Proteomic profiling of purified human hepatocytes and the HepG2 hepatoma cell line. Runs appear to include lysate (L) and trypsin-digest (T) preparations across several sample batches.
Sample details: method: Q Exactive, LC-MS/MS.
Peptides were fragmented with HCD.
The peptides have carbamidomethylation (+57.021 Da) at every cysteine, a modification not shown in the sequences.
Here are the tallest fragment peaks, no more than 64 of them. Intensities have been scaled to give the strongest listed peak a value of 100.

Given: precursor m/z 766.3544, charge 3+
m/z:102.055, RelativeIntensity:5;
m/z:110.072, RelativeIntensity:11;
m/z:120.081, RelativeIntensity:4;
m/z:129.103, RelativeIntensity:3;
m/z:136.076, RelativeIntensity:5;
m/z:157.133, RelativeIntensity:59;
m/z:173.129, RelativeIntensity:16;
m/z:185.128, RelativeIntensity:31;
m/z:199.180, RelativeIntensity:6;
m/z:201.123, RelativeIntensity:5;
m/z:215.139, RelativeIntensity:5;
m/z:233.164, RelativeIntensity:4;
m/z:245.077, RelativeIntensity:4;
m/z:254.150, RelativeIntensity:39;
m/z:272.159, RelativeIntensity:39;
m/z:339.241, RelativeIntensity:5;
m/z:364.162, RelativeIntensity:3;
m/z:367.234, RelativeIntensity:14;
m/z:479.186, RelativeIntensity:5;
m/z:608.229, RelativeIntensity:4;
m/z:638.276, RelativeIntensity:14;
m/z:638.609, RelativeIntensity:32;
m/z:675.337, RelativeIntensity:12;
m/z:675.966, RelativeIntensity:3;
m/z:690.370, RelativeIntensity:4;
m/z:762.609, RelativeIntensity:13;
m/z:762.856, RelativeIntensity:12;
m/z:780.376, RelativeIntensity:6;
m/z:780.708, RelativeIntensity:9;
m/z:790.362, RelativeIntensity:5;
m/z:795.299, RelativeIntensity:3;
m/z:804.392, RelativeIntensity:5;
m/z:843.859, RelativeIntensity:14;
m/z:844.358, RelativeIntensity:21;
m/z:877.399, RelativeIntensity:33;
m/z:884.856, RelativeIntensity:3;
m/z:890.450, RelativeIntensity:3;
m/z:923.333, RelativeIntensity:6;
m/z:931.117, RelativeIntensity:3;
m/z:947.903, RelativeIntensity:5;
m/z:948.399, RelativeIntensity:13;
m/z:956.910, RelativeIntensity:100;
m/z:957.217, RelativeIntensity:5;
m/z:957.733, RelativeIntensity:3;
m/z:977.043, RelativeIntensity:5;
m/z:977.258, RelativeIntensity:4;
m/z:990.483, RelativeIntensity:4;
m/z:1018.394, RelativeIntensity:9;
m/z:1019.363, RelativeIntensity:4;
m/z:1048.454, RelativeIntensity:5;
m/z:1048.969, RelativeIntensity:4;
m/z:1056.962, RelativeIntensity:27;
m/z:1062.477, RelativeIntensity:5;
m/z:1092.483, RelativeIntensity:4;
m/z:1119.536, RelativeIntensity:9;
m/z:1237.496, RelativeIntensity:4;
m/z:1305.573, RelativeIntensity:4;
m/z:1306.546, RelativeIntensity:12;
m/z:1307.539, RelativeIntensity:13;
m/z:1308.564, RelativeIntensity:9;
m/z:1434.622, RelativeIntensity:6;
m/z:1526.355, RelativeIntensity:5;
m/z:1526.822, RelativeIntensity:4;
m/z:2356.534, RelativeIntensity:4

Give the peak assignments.
* 675.34 = y5
* 790.36 = y6
* 877.40 = y7
* 990.48 = y8
* 1119.54 = y9
* 1305.57 = y11
* 1434.62 = y12
* 843.86 = y14²⁺
* 956.91 = y16²⁺
* 675.97 = y17³⁺
* 1056.96 = y18²⁺
* 185.13 = b2
* 272.16 = b3
* 129.10 = y1-H2O
* 947.90 = y16-H2O²⁺
* 948.40 = y16-NH3²⁺
* 1048.45 = y18-NH3²⁺
* 254.15 = b3-H2O
* 367.23 = b4-H2O
* 157.13 = a2
* 173.13 = IS-CO internal
* 201.12 = IS internal
* 245.08 = DE internal
* 364.16 = PEH internal
* 479.19 = PEHD internal
* 608.23 = PEHDE internal
* 102.06 = imm(E)
* 110.07 = imm(H)
* 844.36 = y14²⁺+i

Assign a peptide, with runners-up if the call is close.
AISIPEHDEADEISDENREK
How sure: 99%
Could also be: nothing close